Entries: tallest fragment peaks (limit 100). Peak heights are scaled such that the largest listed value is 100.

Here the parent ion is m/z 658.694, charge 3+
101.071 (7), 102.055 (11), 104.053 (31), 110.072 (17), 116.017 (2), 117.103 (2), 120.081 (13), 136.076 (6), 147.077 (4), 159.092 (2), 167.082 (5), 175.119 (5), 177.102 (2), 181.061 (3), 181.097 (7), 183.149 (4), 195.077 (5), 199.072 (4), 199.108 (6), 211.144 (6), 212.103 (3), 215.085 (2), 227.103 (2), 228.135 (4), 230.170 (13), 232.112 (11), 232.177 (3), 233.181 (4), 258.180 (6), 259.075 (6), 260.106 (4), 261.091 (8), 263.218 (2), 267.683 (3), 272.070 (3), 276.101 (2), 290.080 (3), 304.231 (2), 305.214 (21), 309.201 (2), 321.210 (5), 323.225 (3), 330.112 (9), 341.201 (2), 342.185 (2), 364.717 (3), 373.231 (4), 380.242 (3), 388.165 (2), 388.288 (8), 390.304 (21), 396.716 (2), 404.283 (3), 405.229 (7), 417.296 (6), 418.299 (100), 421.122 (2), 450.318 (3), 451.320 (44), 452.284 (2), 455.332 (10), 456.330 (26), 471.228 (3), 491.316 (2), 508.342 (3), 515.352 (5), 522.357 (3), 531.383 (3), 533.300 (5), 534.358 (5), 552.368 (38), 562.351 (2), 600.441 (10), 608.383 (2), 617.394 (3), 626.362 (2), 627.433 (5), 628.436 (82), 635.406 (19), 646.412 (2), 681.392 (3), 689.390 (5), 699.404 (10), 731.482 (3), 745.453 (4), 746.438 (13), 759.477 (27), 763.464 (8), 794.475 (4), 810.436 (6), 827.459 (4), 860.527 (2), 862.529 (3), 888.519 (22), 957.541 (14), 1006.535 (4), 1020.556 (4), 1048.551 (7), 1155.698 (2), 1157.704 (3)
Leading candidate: [TMTpro]-LPLMEC[Carbamidomethyl]VQM[Oxidation]TK[TMTpro]
Est. probability: 0.99
Runners-up: none close
Monoisotopic mass: 1973.0645 Da | Share of listed intensity explained: 65% | Backbone bonds with an ion: 10 of 10 | Species: Homo sapiens | Order taken from the database: none
Assigned peaks:
  418.299 b1
  628.436 b3
  451.320 y1
  552.368 y2
  104.053 imm M
  759.477 b4
  888.519 b5
  305.214 tag ion
  390.304 a1
  635.406 y3-CH4SO
  102.055 imm E
  232.112 internal C[Carbamidomethyl]V-CO
  699.404 y3
  600.441 a3
  763.464 y4-CH4SO
  261.091 internal ME
  101.071 imm Q
  405.229 y4-H2O 2+
  1048.551 b6
  211.144 internal PL
  810.436 y4-NH3
  534.358 y2-H2O
  515.352 b2
  183.149 internal PL-CO
  827.459 y4
  228.135 internal VQ
  260.106 internal C[Carbamidomethyl]V
  1020.556 a6
  731.482 a4
  681.392 y3-H2O
  290.080 internal EC[Carbamidomethyl]
  862.529 y5-CH4SO
  272.070 internal EC[Carbamidomethyl]-H2O
  471.228 internal PLME
  267.683 y2-H2O 2+
  860.527 a5
  421.122 internal MEC[Carbamidomethyl]
  276.101 internal QM[Oxidation]
  388.165 internal C[Carbamidomethyl]VQ
  342.185 internal PLM
  341.201 y3-H2O 2+

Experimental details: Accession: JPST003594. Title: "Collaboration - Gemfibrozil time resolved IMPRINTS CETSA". Species of origin: Homo sapiens. Time-resolved IMPRINTS-CETSA (thermal shift proteomics) study of PC3 prostate cancer cells treated with 1 mM gemfibrozil, to find proteins whose thermal stability changes over time after treatment. DMSO control and four treatment times (30 min, 2 h, 6 h, 12 h) in three biological replicates were TMT16-multiplexed per heating temperature and fractionated before LC-MS. Experimental condition: strain: PC3; fraction: 18. The peptides result from digestion with trypsin. MS2 spectra: HCD, acquired on Q Exactive.